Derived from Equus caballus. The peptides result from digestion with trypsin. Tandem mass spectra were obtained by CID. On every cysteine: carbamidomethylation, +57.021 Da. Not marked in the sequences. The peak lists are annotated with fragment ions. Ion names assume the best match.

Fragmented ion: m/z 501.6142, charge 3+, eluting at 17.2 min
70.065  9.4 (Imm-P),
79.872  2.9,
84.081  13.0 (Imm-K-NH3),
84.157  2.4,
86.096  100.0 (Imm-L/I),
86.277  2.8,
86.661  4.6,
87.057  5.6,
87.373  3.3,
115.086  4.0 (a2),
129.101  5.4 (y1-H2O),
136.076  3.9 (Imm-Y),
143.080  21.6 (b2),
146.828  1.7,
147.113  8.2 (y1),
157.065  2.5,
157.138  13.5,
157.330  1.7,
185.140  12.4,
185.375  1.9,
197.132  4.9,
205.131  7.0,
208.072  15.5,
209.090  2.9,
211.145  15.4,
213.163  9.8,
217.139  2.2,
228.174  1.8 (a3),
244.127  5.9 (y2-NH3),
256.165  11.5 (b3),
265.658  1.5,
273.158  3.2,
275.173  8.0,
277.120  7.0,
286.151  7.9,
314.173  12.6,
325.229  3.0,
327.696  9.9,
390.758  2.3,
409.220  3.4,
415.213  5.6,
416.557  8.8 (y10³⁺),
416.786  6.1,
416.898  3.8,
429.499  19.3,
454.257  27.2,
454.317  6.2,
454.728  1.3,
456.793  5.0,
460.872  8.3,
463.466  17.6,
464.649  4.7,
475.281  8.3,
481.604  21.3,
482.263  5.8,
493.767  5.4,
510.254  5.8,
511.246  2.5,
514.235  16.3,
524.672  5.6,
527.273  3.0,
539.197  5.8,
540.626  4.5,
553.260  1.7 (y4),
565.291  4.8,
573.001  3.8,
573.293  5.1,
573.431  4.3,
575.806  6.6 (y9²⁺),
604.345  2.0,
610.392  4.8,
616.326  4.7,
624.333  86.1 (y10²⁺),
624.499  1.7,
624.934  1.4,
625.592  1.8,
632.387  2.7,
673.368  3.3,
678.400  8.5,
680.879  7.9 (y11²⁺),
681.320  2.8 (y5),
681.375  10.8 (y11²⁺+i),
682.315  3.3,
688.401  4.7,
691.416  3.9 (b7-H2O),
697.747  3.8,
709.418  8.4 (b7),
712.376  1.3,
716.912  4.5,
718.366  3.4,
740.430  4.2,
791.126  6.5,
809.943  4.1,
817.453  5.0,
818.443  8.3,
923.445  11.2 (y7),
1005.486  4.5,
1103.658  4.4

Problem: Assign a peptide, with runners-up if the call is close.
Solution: AALPVKELQEYNK
Match probability: 0.99